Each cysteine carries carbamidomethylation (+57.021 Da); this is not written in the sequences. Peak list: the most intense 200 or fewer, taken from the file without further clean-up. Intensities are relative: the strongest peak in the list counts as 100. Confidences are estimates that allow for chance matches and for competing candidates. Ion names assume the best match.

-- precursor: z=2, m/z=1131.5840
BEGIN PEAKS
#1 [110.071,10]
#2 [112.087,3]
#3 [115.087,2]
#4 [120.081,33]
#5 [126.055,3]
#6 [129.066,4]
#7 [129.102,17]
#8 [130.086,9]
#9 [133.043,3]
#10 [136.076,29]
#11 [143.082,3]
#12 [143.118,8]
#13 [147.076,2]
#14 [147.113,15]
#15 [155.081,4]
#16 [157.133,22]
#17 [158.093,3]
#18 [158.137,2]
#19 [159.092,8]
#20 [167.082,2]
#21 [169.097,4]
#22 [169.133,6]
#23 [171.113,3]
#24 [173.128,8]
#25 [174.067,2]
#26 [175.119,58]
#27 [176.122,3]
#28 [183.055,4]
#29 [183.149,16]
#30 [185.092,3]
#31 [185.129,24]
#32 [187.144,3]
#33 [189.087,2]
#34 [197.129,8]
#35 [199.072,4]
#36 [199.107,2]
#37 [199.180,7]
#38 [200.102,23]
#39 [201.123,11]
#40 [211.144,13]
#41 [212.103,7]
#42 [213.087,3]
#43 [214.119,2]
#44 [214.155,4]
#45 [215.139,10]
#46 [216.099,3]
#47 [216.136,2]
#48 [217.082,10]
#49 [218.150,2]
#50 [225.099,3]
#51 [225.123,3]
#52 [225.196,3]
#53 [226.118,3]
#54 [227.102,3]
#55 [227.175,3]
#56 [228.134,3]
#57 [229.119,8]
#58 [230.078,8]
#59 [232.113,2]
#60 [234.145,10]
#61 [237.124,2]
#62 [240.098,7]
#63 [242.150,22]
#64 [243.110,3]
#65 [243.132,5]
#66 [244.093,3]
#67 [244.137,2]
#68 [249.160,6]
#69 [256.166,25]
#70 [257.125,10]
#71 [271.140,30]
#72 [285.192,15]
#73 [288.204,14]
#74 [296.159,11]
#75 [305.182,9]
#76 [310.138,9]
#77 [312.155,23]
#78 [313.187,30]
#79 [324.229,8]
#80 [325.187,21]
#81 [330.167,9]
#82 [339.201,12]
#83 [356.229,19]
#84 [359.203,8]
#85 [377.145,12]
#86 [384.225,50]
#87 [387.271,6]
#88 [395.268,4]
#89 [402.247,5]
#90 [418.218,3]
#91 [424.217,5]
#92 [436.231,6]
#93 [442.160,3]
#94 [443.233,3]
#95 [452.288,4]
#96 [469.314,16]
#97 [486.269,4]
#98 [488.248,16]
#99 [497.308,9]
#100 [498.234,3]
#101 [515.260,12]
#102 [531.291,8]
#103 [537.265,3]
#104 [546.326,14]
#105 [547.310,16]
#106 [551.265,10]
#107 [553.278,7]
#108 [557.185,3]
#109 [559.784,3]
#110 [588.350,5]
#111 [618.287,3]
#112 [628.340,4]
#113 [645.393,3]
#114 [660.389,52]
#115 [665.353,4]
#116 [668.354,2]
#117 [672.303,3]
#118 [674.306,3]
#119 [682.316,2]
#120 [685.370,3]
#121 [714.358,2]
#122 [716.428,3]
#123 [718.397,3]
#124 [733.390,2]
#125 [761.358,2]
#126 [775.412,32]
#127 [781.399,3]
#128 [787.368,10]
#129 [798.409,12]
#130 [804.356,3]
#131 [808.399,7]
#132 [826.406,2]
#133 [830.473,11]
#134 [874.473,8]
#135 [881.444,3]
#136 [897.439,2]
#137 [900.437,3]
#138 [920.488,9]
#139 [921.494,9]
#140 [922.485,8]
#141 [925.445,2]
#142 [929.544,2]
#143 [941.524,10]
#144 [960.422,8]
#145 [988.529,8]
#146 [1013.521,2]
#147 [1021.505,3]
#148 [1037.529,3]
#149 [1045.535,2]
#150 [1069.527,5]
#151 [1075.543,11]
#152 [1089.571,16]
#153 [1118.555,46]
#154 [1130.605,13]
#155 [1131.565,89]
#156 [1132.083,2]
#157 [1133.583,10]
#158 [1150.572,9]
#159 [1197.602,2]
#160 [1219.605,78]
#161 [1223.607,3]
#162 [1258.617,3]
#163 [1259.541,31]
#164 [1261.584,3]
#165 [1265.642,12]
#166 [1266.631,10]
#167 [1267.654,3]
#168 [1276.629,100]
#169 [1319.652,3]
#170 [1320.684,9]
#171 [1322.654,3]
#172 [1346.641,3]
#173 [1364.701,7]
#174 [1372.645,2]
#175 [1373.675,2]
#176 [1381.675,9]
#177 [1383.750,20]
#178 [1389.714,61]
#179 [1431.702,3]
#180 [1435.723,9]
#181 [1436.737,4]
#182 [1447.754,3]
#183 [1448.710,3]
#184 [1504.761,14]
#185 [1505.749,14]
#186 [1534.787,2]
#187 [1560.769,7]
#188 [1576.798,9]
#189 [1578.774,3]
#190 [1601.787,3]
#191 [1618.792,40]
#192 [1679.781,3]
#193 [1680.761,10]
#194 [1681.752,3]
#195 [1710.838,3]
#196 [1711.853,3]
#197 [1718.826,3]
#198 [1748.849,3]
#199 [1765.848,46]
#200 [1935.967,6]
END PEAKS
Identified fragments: 175.119: y1+ +R | 288.204: y2+ +I | 387.271: y3+ +V | 547.310: y4+ +C | 660.389: y5+ +L | 775.412: y6+ +D | 874.473: y7+ +V | 988.529: y8+ +N | 1075.543: y9+ +S | 1219.605: y11+ +SG | 1276.629: y12+ +G | 1389.714: y13+ +L | 1504.761: y14+ +D | 1618.792: y15+ +N | 1765.848: y16+ +F | 1935.967: y18+ +GI | 185.129: b2+ +AI | 256.166: b3+ +A | 384.225: b5+ +AG | 497.308: b6+ +I | 158.093: y1-NH3+ | 1258.617: y12-H2O+ | 1601.787: y15-NH3+ | 1748.849: y16-NH3+ | 157.133: a2+ | 356.229: a5+ | 469.314: a6+ | 115.087: int AA-CO | 129.066: int AG | 143.082: int AA | 143.118: int GI-CO | 171.113: int GI | 200.102: int AAG | 201.123: int DL-CO | 214.119: int NV | 229.119: int DL | 230.078: int ND | 242.150: int AGI | 313.187: int IAAG | 377.145: int FND | 112.087: R-NH3 immonium | 120.081: F immonium | 133.043: C(cam) immonium | 158.137: a2+ isotope | 176.122: y1+ isotope
Best match: AIAAGIFNDLGSGSNVDLCVIR - 0.99
Modifications: only the fixed ones
Share of listed intensity explained: 45%
Bond coverage: 19 of 21
Cleavage: one end was not made by the enzyme
Order taken from the database: A1-I2, S12-G13

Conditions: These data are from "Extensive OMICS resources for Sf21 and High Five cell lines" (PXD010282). Organisms in this study: Spodoptera frugiperda and Trichoplusia ni. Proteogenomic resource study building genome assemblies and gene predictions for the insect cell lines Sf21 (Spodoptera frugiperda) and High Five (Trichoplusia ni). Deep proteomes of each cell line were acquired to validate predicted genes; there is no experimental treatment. The sample: strain: Sf21; material: cells; extract: tryptic peptides, high pH reversed-phase prefractionated; method: MaxQuant Andromeda peak list, HCD FTMS. Protease used: trypsin. Peaks come from MaxQuant's processed lists, in which most multiply charged fragments are given as 1+.